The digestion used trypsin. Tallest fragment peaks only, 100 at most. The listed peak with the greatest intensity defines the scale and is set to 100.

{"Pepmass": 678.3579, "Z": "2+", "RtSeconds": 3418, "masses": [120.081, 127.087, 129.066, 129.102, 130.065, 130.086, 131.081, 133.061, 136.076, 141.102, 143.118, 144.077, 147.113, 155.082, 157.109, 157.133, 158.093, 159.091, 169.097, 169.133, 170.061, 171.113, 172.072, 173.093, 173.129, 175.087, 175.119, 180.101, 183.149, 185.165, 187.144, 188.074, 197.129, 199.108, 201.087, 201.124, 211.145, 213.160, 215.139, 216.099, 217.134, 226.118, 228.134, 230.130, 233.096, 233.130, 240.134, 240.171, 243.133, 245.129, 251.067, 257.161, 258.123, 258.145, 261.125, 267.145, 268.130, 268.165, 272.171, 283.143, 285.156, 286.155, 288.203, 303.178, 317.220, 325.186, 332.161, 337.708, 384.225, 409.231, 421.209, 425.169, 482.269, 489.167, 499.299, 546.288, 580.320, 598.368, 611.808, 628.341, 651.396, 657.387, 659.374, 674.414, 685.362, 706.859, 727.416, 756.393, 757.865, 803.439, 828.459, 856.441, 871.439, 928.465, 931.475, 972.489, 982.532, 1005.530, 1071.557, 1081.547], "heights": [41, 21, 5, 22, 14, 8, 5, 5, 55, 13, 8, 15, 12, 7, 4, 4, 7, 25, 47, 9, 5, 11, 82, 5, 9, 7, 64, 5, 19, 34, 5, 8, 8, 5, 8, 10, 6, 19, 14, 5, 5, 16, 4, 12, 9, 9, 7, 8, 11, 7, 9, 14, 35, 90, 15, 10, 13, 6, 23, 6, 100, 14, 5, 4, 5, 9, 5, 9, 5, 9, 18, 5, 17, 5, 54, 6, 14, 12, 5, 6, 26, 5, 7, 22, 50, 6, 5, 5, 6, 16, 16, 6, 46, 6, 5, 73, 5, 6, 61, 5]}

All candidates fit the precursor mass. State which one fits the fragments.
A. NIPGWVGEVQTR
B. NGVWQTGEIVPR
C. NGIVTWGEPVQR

C, peptide NGIVTWGEPVQR. b and y ions matched: 3 for A, 3 for B and 11 for C.

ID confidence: secure
Labelled peaks: 143.12 = int. GI-CO; 144.08 = a2; 157.11 = y1-H2O; 158.09 = y1-NH3; 159.09 = W immonium; 169.13 = int. PV-CO; 171.11 = int. GI; 172.07 = b2; 173.13 = int. VT-CO; 175.12 = y1; 185.17 = int. IV-CO; 197.13 = int. PV; 201.12 = int. VT; 213.16 = int. IV; 228.13 = int. VQ; 257.16 = a3; 267.15 = b3-H2O; 268.13 = b3-NH3; 285.16 = b3; 303.18 = y2; 325.19 = int. PVQ; 384.23 = b4; 482.27 = y4-NH3; 499.30 = y4; 628.34 = y5; 685.36 = y6; 871.44 = y7; 972.49 = y8; 1071.56 = y9